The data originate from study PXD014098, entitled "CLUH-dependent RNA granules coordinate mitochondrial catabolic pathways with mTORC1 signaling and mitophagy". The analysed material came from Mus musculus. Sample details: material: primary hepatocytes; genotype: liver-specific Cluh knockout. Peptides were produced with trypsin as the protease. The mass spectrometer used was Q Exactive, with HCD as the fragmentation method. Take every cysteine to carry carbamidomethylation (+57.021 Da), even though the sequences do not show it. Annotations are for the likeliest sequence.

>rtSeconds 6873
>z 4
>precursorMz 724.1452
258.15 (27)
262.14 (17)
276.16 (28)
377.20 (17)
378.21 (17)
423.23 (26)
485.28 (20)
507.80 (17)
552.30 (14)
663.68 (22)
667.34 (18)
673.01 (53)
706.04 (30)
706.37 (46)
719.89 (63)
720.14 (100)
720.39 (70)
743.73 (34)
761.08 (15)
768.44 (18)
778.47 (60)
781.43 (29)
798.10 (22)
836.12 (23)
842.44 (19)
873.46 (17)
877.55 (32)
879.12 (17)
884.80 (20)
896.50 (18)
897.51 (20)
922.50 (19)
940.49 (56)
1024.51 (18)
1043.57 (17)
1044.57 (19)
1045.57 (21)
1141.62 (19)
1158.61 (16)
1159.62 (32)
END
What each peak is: 276.16 y2, 552.30 y4, 778.47 y6, 877.55 y7, 507.80 y8^2+, 761.08 y19^3+, 884.80 y22^3+, 922.50 y23^3+, 485.28 b4, 940.49 b16^2+, 673.01 b17^3+, 706.04 b18^3+, 743.73 b19^3+, 781.43 b20^3+, 258.15 y2-18, 719.89 p-17^4+, 706.37 b18^3+ 13C, 720.14 p-17^4+ 13C, 720.39 p-17^4+ 13C2
Leading candidate: KLQDQPNIQRTEVNTNHVLIYIEK
Confidence: high
Monoisotopic mass: 2892.5458 Da
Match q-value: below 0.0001
Organism: Mus musculus
Observed mass: 2892.552 Da
Order taken from the database: Q3-D4, P6-N16, Y21-I22, E23-K24